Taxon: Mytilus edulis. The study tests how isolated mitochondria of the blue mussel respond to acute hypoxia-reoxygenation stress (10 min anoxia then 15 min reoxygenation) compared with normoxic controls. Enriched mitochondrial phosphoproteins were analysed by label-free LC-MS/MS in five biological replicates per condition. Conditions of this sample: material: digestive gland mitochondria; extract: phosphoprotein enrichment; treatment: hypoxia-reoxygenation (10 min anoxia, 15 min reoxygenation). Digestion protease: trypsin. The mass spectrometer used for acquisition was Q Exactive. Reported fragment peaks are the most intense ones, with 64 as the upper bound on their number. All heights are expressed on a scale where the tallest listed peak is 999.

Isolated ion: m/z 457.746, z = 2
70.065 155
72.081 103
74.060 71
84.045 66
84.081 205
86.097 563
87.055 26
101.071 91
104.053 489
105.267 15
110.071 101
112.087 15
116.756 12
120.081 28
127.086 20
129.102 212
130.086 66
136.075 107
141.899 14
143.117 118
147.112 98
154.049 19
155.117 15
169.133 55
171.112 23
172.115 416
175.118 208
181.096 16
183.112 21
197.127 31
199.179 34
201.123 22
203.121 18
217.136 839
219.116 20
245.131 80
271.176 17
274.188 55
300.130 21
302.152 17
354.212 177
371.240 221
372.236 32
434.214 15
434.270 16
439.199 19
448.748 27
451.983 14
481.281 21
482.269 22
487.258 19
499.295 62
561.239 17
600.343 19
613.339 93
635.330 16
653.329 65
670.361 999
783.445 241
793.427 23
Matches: {"MLGNQPVR": "almost certain, 99%"}
Mods: none
Theoretical neutral mass: 913.4804 Da
Matched intensity: 73%
Backbone bonds with an ion: 7 of 7
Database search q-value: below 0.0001
Species: Mytilus edulis
Order taken from the database: none
Peak labels: 175.118 y1 +R, 274.188 y2 +V, 371.240 y3 +P, 499.295 y4 +Q, 613.339 y5 +N, 670.361 y6 +G, 783.445 y7 +L, 245.131 b2 +ML, 302.152 b3 +G, 354.212 y3-NH3, 482.269 y4-NH3, 653.329 y6-NH3, 217.136 a2, 143.117 int(LG-CO), 169.133 int(PV-CO), 171.112 int(LG), 197.127 int(PV), 300.130 int(GNQ), 70.065 Imm-P, 72.081 Imm-V, 84.045 Imm-Q-NH3, 86.097 Imm-L/I, 87.055 Imm-N, 101.071 Imm-Q, 104.053 Imm-M, 112.087 Imm-R-NH3